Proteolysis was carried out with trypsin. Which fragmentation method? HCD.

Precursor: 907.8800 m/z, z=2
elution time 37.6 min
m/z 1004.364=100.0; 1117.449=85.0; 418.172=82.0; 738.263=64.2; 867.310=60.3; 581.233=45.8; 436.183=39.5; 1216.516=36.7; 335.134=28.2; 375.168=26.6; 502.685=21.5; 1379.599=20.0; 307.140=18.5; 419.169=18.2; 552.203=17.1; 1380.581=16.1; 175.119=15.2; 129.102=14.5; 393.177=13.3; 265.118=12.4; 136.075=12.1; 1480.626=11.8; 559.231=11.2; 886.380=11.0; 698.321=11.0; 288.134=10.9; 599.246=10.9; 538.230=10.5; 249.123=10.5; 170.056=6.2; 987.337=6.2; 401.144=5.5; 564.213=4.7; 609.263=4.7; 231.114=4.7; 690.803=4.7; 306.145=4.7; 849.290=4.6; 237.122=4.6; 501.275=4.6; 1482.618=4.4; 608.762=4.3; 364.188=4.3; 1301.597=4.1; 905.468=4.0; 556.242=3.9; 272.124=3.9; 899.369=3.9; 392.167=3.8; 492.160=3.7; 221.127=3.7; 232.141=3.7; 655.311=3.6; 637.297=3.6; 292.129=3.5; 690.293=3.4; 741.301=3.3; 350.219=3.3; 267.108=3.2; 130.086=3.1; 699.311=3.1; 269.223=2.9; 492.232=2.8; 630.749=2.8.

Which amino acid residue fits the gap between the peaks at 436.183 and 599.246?
The observed gap, 163.063, agrees with the residue mass of tyrosine (Y), 163.063.

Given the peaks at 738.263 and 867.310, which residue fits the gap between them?
They sit 129.047 apart, and that matches glutamate (E) (residue mass 129.043).

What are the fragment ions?
175.119 [y1], 232.141 [y2], 392.167 [y3], 552.203 [y4], 738.263 [y6], 867.310 [y7], 1004.364 [y8], 502.685 [y8++], 1117.449 [y9], 559.231 [y9++], 1216.516 [y10], 608.762 [y10++], 690.293 [y11++], 1480.626 [y12], 335.134 [b3], 436.183 [b4], 599.246 [b5], 698.321 [b6], 849.290 [y7-H2O], 987.337 [y8-NH3], 170.056 [b2-H2O], 418.172 [b4-H2O], 581.233 [b5-H2O], 307.140 [a3], 899.369 [p-NH3++], 221.127 [int FT-CO], 231.114 [int FT-H2O], 237.122 [int TY-CO], 249.123 [int FT], 265.118 [int TY], 267.108 [int HE], 288.134 [int GFT-H2O], 306.145 [int GFT], 350.219 [int VLH], 364.188 [int TYV], 136.075 [Imm-Y], 609.263 [y10++ M+1]

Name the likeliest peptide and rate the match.
1. (carb)-SGFTYVLHEGEC(cam)C(cam)GR [0.99]